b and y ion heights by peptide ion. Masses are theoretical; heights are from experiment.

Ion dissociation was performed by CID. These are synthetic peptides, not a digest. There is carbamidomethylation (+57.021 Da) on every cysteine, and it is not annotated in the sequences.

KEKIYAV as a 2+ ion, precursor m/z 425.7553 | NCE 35
189.123, 289 "y2"
258.145, 60 "b2"
331.697, 169 "b5^2"
352.187, 133 "y3"
361.708, 24 "y6^2"
367.216, 1000 "b6^2"
386.240, 133 "b3"
465.271, 48 "y4"
499.324, 205 "b4"
593.366, 277 "y5"
662.387, 325 "b5"
722.408, 879 "y6"
733.424, 434 "b6"

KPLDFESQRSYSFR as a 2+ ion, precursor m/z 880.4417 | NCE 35
322.187, 20 "y2"
339.239, 20 "b3"
409.219, 20 "y3"
454.266, 60 "b4"
515.757, 40 "y8^2"
572.283, 30 "y4"
601.334, 10 "b5"
653.812, 1000 "y10^2"
659.315, 100 "y5"
711.326, 210 "y11^2"
730.377, 70 "b6"
767.868, 90 "y12^2"
793.386, 40 "b13^2"
815.416, 10 "y6"
816.394, 160 "y13^2"
817.409, 50 "b7"
945.468, 10 "b8"
1030.506, 80 "y8"
1101.569, 40 "b9"
1306.617, 100 "y10"
1421.644, 20 "y11"
1585.765, 40 "b13"

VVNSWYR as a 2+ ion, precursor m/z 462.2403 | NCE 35
175.119, 80 "y1"
199.144, 290 "b2"
306.150, 30 "y4^2"
313.187, 70 "b3"
338.182, 70 "y2"
363.172, 60 "y5^2"
400.219, 40 "b4"
412.706, 110 "y6^2"
524.262, 80 "y3"
586.298, 50 "b5"
611.294, 130 "y4"
725.337, 1000 "y5"
749.362, 40 "b6"
824.405, 30 "y6"

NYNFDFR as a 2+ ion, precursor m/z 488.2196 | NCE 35
175.119, 30 "y1"
278.114, 400 "b2"
292.645, 40 "y4^2"
322.187, 330 "y2"
349.666, 10 "y5^2"
392.156, 60 "b3"
431.198, 150 "y6^2"
437.214, 130 "y3"
539.225, 60 "b4"
584.283, 260 "y4"
654.252, 140 "b5"
698.326, 1000 "y5"
861.389, 20 "y6"

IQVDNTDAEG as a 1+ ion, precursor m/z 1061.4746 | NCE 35
341.218, 20 "b3"
456.245, 40 "b4"
570.288, 50 "b5"
606.237, 30 "y6"
671.336, 50 "b6"
721.263, 70 "y7"
786.363, 240 "b7"
820.332, 240 "y8"
857.400, 310 "b8"
948.391, 20 "y9"
986.443, 1000 "b9"

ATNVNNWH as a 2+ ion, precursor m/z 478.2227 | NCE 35
156.077, 30 "y1"
173.092, 140 "b2"
287.135, 140 "b3"
342.156, 140 "y2"
386.203, 380 "b4"
392.180, 560 "y6^2"
442.704, 150 "y7^2"
456.199, 230 "y3"
500.246, 60 "b5"
570.242, 1000 "y4"
614.289, 50 "b6"
669.310, 280 "y5"
783.353, 550 "y6"
800.369, 10 "b7"

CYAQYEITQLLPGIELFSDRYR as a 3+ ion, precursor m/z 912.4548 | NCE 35
324.101, 47 "b2"
395.138, 125 "b3"
478.751, 16 "y7^2"
494.283, 31 "y3"
523.197, 78 "b4"
543.272, 16 "y8^2"
599.814, 16 "y9^2"
628.325, 31 "y10^2"
676.852, 469 "y11^2"
686.260, 62 "b5"
696.342, 62 "y5"
733.394, 172 "y12^2"
789.936, 125 "y13^2"
815.303, 47 "b6"
853.965, 156 "y14^2"
904.489, 344 "y15^2"
928.387, 47 "b7"
961.031, 391 "y16^2"
1025.552, 719 "y17^2"
1029.435, 31 "b8"
1107.084, 1000 "y18^2"
1157.493, 47 "b9"
1171.113, 188 "y19^2"
1198.621, 31 "y9"
1199.591, 16 "b20^2"
1206.632, 891 "y20^2"
1270.577, 47 "b10"
1383.661, 62 "b11"

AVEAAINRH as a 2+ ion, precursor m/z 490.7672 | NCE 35
156.077, 500 "y1"
171.113, 200 "b2"
270.156, 20 "y4^2"
300.155, 180 "b3"
305.675, 20 "y5^2"
312.178, 80 "y2"
341.193, 140 "y6^2"
371.193, 220 "b4"
405.714, 1000 "y7^2"
413.233, 250 "b8^2"
426.221, 570 "y3"
442.230, 300 "b5"
455.249, 190 "y8^2"
539.305, 640 "y4"
555.314, 120 "b6"
610.342, 610 "y5"
681.379, 490 "y6"
810.422, 450 "y7"
825.458, 490 "b8"

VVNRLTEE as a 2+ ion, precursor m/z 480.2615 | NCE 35
148.060, 160 "y1"
199.144, 260 "b2"
277.103, 190 "y2"
313.187, 20 "b3"
342.214, 20 "b6^2"
378.151, 230 "y3"
406.735, 220 "b7^2"
430.727, 50 "y7^2"
469.288, 120 "b4"
491.235, 50 "y4"
582.372, 380 "b5"
647.336, 60 "y5"
683.420, 740 "b6"
761.379, 1000 "y6"
812.462, 650 "b7"
860.447, 50 "y7"

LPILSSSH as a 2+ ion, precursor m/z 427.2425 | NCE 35
156.077, 30 "y1"
211.144, 140 "b2"
322.174, 40 "y6^2"
324.228, 120 "b3"
330.141, 30 "y3"
370.701, 1000 "y7^2"
417.173, 200 "y4"
437.312, 30 "b4"
524.344, 10 "b5"
530.257, 260 "y5"
643.341, 270 "y6"
740.394, 80 "y7"

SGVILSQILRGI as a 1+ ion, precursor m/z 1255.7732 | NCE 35
357.213, 20 "b4"
458.309, 30 "y4"
470.297, 80 "b5"
557.329, 50 "b6"
571.393, 20 "y5"
685.388, 120 "b7"
699.451, 50 "y6"
786.483, 10 "y7"
798.472, 220 "b8"
899.567, 40 "y8"
911.556, 100 "b9"
1012.651, 100 "y9"
1067.657, 1000 "b10"
1111.720, 40 "y10"
1124.679, 250 "b11"
1168.741, 50 "y11"